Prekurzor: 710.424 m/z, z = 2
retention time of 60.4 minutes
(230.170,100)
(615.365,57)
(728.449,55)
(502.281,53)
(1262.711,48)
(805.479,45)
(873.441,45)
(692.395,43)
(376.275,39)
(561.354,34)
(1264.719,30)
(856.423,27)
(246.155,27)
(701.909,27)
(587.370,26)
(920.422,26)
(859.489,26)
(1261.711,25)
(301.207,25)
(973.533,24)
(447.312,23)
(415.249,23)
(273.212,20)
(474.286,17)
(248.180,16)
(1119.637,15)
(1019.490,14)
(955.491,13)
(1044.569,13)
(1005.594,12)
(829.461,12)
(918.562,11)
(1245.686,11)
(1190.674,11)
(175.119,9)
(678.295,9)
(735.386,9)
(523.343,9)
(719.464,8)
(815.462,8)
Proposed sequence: [TMT6plex]-ANSILMNAK[TMT6plex] - almost certain
Mods: a TMT 6/10/11-plex tag on the N-terminus and a TMT 6/10/11-plex tag on K9 | Formula: C56[13C]8H112N14[15N]2O17S | Theoretical neutral mass: 1418.8321 Da | Backbone bonds with an ion: 8 of 8 | Source protein: Adenosine deaminase (Adgf-D, Q9VFS1) | Protein's organism: Drosophila melanogaster | Order not fixed by the main ion series: none
Assigned peaks: 376.275 [y1 +K[TMT6plex]], 447.312 [y2 +A], 561.354 [y3 +N], 692.395 [y4 +M], 805.479 [y5 +L], 918.562 [y6 +I], 1005.594 [y7 +S], 1119.637 [y8 +N], 301.207 [b1 +[TMT6plex]-A], 415.249 [b2 +N], 502.281 [b3 +S], 615.365 [b4 +I], 728.449 [b5 +L], 859.489 [b6 +M], 973.533 [b7 +N], 1044.569 [b8 +A], 273.212 [a1], 474.286 [a3], 587.370 [a4], 701.909 [p-NH3++], 230.170 [whole tag]
Likely also present: [TMT6plex]-DM[Oxidation]EGLEVHVPSTINDAR, charge 3, m/z 710.02; its peaks: 175.119 [y1], 246.155 [y2], 678.295 [b4], 873.441 [y8], 920.422 [b6], 1019.490 [b7]

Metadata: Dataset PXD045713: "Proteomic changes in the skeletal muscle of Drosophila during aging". This one is from Drosophila melanogaster. Experimental condition: run type: fraction series; strain: w1118; material: thorax (skeletal muscle), male; mixed conditions: age 1 week and 8 weeks; fraction: 5. Digestion of the proteins employed trypsin. These are HCD spectra acquired on Orbitrap Fusion.